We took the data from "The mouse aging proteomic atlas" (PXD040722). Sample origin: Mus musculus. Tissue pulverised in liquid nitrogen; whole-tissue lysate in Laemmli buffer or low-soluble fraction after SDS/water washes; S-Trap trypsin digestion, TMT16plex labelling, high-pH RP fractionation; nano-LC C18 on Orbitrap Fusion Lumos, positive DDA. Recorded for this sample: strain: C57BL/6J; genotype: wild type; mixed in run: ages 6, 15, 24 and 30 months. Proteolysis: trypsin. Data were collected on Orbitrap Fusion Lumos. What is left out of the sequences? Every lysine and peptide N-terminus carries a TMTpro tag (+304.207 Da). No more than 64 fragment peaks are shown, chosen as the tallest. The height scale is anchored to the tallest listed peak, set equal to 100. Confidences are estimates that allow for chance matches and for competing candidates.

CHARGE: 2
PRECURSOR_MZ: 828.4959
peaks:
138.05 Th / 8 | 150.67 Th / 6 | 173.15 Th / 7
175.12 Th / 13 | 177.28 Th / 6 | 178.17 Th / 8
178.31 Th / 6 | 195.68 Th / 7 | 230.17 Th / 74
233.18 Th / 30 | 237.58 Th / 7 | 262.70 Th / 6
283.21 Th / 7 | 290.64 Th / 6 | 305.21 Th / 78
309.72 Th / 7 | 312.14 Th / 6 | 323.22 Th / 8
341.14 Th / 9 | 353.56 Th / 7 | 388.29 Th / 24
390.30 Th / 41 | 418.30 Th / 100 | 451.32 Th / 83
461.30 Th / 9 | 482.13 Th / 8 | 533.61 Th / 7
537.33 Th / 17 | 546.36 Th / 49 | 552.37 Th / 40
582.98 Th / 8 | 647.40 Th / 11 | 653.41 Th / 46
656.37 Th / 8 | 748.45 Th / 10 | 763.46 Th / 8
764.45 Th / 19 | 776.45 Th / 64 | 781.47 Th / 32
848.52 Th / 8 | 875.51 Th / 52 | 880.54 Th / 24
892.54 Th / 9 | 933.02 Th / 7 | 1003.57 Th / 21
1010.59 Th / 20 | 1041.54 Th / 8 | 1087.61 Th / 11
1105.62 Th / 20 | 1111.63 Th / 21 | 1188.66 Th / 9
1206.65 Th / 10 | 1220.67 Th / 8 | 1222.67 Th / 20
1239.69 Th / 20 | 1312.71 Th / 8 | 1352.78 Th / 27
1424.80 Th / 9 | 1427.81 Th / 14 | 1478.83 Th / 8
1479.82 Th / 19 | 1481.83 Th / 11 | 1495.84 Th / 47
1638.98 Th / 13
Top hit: LQTEVQTTK
Conf.: 99%
Modified residues: only the fixed ones
Calculated monoisotopic mass: 1654.9751 Da
Precursor mass error: +1.3 ppm
Explained intensity: 51%
Backbone bonds with an ion: 8 of 8
Measured neutral mass: 1654.977 Da
Fragment ions: 305.21 is cleaved tag, 390.30 is a1, 418.30 is b1, 451.32 is y1, 546.36 is b2, 552.37 is y2, 647.40 is b3, 653.41 is y3, 748.45 is a4, 763.46 is y4-H2O, 776.45 is b4, 781.47 is y4, 875.51 is b5, 880.54 is y5, 1003.57 is b6, 1220.67 is y8-H2O